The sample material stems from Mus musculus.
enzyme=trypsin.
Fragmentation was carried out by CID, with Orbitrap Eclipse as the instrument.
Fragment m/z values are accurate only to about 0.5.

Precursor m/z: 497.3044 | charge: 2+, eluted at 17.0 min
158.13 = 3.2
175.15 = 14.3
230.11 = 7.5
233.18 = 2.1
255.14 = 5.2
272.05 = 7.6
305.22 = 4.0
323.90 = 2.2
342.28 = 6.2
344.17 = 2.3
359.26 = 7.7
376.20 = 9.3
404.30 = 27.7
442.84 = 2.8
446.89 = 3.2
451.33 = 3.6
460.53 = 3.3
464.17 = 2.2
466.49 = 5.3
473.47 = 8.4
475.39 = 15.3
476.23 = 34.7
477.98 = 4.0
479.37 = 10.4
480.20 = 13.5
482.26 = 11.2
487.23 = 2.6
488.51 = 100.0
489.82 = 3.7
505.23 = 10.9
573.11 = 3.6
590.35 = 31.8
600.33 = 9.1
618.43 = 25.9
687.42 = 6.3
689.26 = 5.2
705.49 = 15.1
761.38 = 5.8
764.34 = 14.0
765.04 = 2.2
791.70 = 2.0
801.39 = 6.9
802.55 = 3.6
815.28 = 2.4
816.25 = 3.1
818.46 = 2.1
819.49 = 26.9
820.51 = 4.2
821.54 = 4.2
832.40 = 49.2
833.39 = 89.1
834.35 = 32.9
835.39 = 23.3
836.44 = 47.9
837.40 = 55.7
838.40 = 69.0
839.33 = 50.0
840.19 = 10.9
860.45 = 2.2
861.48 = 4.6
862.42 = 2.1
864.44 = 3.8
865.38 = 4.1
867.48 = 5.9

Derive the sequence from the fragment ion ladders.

Precursor m/z 497.3044 at 2+ works out to 992.594 Da neutral mass.

Take water plus a proton (19.018) as the start and read the y series from the C-terminus:
y1 175.15: +156.13 = R
y(n) 376.20: +201.05 = possibly N + S
y(n) 590.35: +214.15 = possibly D + V, or L/I + T
Between the last y ion and the whole peptide (MH+): 403.25 = V with the terminal +304.21

b series, N-terminal end first, starting from the mass of a proton (1.007):
b1 404.30: +403.29 = V with the terminal +304.21
b2 505.23: +100.93 = T
b3 618.43: +113.20 = L/I
b4 705.49: +87.06 = S
b(n) 819.49: +114.00 = a mass that would fit N, or G + G
How far from the last b ion to MH+ minus water? 156.10 = R

Partial sequence: [TMTpro]-VTLS<114.00>R. L stands for leucine or isoleucine, which have the same mass.

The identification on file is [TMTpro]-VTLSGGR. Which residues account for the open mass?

Gap 114.00 -> GG (114.043)
The whole peptide comes to 992.594 Da, against 992.594 measured.

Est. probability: 0.95
Marked peaks: 175.15 -> y1, 376.20 -> y4, 590.35 -> y6, 404.30 -> b1, 505.23 -> b2, 618.43 -> b3, 705.49 -> b4, 819.49 -> b6, 158.13 -> y1-NH3, 359.26 -> y4-NH3, 487.23 -> b2-H2O, 600.33 -> b3-H2O, 687.42 -> b4-H2O, 488.51 -> prec-H2O^2, 820.51 -> b6 isotope